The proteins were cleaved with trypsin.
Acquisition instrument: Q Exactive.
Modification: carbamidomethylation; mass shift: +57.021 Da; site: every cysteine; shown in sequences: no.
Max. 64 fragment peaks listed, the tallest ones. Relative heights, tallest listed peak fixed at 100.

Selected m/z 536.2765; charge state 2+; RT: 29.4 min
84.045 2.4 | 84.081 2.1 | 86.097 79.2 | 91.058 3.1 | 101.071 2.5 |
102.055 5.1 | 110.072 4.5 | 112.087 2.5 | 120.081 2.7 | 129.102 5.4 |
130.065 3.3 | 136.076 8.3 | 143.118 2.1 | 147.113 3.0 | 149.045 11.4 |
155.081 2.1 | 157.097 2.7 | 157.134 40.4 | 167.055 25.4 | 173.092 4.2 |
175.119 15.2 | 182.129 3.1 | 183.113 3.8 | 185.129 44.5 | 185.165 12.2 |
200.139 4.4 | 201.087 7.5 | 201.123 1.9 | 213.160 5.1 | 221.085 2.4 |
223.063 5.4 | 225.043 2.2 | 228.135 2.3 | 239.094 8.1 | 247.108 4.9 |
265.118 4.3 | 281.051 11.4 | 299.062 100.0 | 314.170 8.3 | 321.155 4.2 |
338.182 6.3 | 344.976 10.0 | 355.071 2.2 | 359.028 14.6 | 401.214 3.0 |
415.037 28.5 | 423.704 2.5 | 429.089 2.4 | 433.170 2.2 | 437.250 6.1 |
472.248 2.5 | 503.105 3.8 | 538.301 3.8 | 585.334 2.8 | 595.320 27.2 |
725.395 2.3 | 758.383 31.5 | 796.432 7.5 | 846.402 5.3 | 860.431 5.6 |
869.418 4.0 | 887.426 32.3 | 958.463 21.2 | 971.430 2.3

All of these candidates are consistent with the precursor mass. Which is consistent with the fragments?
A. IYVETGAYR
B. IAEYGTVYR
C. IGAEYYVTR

B = IAEYGTVYR. Matched fragment ions of the b and y series: 3 for A, 10 for B and 3 for C.

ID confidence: 99%
Ions assigned: {"84.045": "E-H2O immonium", "86.097": "L/I immonium", "102.055": "E immonium", "112.087": "R-NH3 immonium", "136.076": "Y immonium", "157.134": "a2", "173.092": "AE-CO internal", "175.119": "y1", "183.113": "TV-H2O internal", "185.129": "b2", "201.087": "AE internal", "201.123": "TV internal", "314.170": "b3", "321.155": "y2-NH3", "338.182": "y2", "437.250": "y3", "538.301": "y4", "595.320": "y5", "758.383": "y6", "869.418": "y7-H2O", "887.426": "y7", "958.463": "y8"}